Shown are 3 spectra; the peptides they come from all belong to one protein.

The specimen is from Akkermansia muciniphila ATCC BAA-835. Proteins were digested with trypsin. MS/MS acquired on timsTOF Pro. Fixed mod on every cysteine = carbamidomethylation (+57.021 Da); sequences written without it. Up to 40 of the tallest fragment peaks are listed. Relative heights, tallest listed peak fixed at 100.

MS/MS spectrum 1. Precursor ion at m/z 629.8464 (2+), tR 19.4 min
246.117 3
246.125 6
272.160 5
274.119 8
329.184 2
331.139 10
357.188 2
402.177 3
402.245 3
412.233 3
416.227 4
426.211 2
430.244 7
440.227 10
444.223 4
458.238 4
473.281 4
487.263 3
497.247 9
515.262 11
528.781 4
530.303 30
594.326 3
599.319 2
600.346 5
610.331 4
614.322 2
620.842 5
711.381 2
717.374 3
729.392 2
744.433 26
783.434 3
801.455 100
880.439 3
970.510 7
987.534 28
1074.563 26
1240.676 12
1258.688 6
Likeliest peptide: ALSWGITGANLR, high, 99%
Assigned peaks:
246.117 3 ?
246.125 6 internal SW-CO
272.160 5 b3
274.119 8 internal SW
329.184 2 internal GITG
331.139 10 internal SWG
357.188 2 internal WGI
402.177 3 ?
402.245 3 y3
412.233 3 ?
416.227 4 ?
426.211 2 ?
430.244 7 a4
440.227 10 b4-H2O
444.223 4 internal LSWG
458.238 4 b4
473.281 4 y4
487.263 3 a5
497.247 9 b5-H2O
515.262 11 b5
528.781 4 y10-H2O 2+
530.303 30 y5
594.326 3 y11 2+
599.319 2 ?
600.346 5 ?
610.331 4 b6-H2O
614.322 2 y6-NH3
620.842 5 precursor-H2O 2+
711.381 2 b7-H2O
717.374 3 ?
729.392 2 b7
744.433 26 y7
783.434 3 ?
801.455 100 y8
880.439 3 ?
970.510 7 y9-NH3
987.534 28 y9
1074.563 26 y10
1240.676 12 ?
1258.688 6 precursor

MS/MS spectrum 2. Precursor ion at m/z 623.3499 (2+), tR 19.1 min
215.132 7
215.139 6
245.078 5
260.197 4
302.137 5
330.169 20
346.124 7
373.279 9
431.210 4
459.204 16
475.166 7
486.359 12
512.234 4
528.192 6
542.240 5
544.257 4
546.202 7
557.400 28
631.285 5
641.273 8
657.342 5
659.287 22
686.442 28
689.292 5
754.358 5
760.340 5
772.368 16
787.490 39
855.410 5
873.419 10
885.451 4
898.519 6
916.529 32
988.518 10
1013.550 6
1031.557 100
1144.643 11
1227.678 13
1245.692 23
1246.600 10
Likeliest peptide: TLDETEALLLK, high, 99%
Assigned peaks:
215.132 7 ?
215.139 6 b2
245.078 5 internal DE
260.197 4 y2
302.137 5 ?
330.169 20 b3
346.124 7 internal DET
373.279 9 y3
431.210 4 a4
459.204 16 b4
475.166 7 internal DETE
486.359 12 y4
512.234 4 ?
528.192 6 ?
542.240 5 b5-H2O
544.257 4 ?
546.202 7 ?
557.400 28 y5
631.285 5 ?
641.273 8 ?
657.342 5 ?
659.287 22 ?
686.442 28 y6
689.292 5 b6
754.358 5 ?
760.340 5 b7
772.368 16 ?
787.490 39 y7
855.410 5 b8-H2O
873.419 10 b8
885.451 4 ?
898.519 6 y8-H2O
916.529 32 y8
988.518 10 ?
1013.550 6 y9-H2O
1031.557 100 y9
1144.643 11 y10
1227.678 13 ?
1245.692 23 precursor
1246.600 10 ?

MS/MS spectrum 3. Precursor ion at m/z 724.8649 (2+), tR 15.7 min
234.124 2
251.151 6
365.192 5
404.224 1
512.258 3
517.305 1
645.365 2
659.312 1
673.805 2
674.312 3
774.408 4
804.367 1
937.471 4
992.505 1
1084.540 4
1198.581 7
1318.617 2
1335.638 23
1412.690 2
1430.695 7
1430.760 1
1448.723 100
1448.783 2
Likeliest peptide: IHNFYEQLTGAR, high, 99%
Assigned peaks:
234.124 2 ?
251.151 6 b2
365.192 5 b3
404.224 1 y4
512.258 3 b4
517.305 1 y5
645.365 2 y6
659.312 1 y11-H2O 2+
673.805 2 ?
674.312 3 ?
774.408 4 y7
804.367 1 b6
937.471 4 y8
992.505 1 ?
1084.540 4 y9
1198.581 7 y10
1318.617 2 y11-NH3
1335.638 23 y11
1412.690 2 ?
1430.695 7 ?
1430.760 1 ?
1448.723 100 precursor
1448.783 2 ?

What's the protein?
NADH-quinone oxidoreductase subunit D (nuoD, B2ULZ0).

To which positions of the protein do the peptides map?
IHNFYEQLTGAR (161-172), TLDETEALLLK (205-215), ALSWGITGANLR (234-245).

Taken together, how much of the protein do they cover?
35 of 414 residues (8%).